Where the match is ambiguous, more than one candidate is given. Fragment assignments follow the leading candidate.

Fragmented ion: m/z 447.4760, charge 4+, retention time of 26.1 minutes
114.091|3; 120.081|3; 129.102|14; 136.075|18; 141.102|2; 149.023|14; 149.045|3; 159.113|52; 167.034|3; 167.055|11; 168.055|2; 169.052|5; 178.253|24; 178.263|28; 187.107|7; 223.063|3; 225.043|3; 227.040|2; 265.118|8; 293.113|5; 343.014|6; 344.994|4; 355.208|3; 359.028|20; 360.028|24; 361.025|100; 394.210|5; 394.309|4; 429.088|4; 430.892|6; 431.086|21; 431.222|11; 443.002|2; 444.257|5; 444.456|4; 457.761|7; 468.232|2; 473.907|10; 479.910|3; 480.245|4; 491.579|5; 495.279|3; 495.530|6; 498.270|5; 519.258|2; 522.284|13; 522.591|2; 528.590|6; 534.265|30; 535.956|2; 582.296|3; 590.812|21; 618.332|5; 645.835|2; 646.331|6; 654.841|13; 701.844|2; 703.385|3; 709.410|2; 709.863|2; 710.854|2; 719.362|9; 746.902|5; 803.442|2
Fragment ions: 457.76 -> y8²⁺, 522.28 -> y9²⁺ +E, 590.81 -> y10²⁺ +H, 394.21 -> y10³⁺, 654.84 -> y11²⁺ +Q, 719.36 -> y12²⁺ +E, 479.91 -> y12³⁺, 534.27 -> y13³⁺ +Y, 187.11 -> b2 +SV, 709.41 -> y6-NH3, 355.21 -> y6-NH3²⁺, 582.30 -> y10-NH3²⁺, 645.84 -> y11-H2O²⁺, 646.33 -> y11-NH3²⁺, 710.85 -> y12-NH3²⁺, 159.11 -> a2, 136.08 -> imm(Y), 480.25 -> y12³⁺ isotope
Call: SVYEQHESTPLRGRQ
Confidence: 0.90
Other possibilities: none found
Formula: C75H119N25O26 | Precursor error: -0.5 ppm | Bonds covered: 6 of 14 | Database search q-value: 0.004 | From protein: Fibronectin (FN1, P02751) | Location: 1431-1445 | Observed mass: 1785.875 Da

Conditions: The analysed material came from Homo sapiens. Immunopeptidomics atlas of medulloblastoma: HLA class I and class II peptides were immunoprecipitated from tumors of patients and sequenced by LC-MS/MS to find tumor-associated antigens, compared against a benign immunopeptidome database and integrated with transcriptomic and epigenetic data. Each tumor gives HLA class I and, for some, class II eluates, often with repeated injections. Experimental condition: material: brain tumor tissue; clinical group: medulloblastoma; extract: HLA class II immunoprecipitation (Tü39 and L243). Digestion: none; peptides measured without protease treatment. Mass spectrometer Orbitrap Fusion Lumos, fragmentation HCD.